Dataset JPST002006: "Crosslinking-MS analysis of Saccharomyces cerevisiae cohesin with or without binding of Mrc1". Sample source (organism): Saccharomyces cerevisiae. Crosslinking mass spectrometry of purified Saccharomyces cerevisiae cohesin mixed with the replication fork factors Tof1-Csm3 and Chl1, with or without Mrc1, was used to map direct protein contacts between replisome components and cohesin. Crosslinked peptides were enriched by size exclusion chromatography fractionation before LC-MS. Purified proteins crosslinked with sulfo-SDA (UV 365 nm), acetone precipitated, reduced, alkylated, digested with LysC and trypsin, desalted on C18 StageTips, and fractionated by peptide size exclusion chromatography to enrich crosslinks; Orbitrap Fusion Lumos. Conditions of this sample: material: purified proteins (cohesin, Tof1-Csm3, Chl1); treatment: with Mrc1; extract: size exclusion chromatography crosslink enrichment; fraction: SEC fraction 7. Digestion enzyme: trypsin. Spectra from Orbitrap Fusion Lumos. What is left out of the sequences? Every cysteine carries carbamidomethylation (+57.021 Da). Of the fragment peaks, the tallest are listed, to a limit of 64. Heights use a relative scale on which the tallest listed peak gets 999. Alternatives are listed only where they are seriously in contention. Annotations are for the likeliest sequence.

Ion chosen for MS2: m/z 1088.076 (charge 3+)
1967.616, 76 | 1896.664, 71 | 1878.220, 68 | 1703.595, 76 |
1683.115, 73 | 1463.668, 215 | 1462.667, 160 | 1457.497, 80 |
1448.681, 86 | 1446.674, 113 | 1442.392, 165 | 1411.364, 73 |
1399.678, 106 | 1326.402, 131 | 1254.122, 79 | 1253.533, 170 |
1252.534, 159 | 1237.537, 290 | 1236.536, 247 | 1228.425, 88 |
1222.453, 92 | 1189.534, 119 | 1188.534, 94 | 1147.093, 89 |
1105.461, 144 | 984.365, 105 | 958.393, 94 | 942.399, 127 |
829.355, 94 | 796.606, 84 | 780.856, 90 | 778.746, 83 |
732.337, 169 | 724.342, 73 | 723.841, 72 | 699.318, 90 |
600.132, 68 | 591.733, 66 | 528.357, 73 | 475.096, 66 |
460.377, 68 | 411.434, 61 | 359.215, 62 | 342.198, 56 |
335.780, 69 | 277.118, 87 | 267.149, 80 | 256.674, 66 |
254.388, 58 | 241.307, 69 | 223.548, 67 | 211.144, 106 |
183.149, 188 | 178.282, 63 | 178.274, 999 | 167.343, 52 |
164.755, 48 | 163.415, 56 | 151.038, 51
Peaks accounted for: 829.36 y6 | 958.39 y7 +E | 1105.46 y8 +F | 1252.53 y9 +F | 1462.67 y11 +PI | 277.12 b2 +EF | 1442.39 b11 | 1188.53 y9-CH4SO | 1457.50 b12-H3PO4 | 1189.53 y9-CH4SO 13C | 1253.53 y9 13C | 1463.67 y11 13C
Sequences that fit:
#1 EFIS[Phospho]DS[Phospho]EDDEDLMNPIFFENETYM[Oxidation]R	fairly confident
#2 EFIS[Phospho]DS[Phospho]EDDEDLM[Oxidation]NPIFFENETYMR	doubtful
Chemical formula: C134H194N30O57P2S2; Intensity explained: 24%; Source protein: Topoisomerase 1-associated factor 1 (TOF1, P53840); Residues: 1053-1077; Neutral mass: 3261.206 Da; Residues whose order the peaks leave open: E1-F2, I3-D11, L12-N14, P15-I16, N20-R25